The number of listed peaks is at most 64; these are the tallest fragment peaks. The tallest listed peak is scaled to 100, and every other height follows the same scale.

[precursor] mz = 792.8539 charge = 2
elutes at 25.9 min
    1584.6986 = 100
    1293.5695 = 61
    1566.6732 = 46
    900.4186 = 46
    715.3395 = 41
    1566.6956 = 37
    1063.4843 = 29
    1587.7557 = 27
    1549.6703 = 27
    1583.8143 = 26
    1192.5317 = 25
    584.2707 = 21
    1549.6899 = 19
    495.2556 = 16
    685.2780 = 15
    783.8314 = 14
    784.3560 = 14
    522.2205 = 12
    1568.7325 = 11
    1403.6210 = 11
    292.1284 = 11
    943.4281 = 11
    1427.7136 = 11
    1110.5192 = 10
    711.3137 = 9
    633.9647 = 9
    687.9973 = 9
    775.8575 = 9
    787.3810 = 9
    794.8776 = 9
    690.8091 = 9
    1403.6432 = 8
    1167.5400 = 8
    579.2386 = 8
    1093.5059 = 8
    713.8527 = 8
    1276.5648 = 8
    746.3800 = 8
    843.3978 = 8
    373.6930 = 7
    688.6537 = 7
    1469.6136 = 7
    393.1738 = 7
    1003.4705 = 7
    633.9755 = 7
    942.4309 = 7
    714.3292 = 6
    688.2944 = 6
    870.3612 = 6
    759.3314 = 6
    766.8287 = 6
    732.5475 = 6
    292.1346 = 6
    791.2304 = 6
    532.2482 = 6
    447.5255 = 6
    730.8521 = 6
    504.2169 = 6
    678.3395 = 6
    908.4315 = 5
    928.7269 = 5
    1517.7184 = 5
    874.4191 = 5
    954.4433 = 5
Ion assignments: y4 at 495.2556; y6 +GY at 715.3395; y7 +Q at 843.3978; y8 +G at 900.4186; y9 +Y at 1063.4843; y9^2 at 532.2482; y10 +E at 1192.5317; y11 +T at 1293.5695; y12^2 +Q at 711.3137; b2 +YQ at 292.1284; b3 +T at 393.1738; b4 +E at 522.2205; b5 +Y at 685.2780; b7 +GQ at 870.3612; y12-18 at 1403.6210; precursor at 1584.6986
Rank 1: YQTEYGQGYYGQK, probability 99%
PTMs: none
Formula: C72H97N17O24
Precursor mass error: +2.5 ppm
Backbone bonds with an ion: 8 of 12
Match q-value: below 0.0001
Source protein: SusC/RagA family TonB-linked outer membrane protein (D1632_16910, A0A3M7L7P7)

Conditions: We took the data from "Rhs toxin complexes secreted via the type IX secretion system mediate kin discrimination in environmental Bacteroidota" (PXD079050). The sample was sourced from Chryseobacterium nematophagum. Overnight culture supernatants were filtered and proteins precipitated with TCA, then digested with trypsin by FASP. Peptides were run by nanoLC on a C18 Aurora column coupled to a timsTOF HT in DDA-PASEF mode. Sample details: material: culture supernatant (secreted proteins); genotype: wild type; time: overnight culture; extract: TCA precipitation. Protease for the digest: trypsin. The spectra were recorded on timsTOF HT.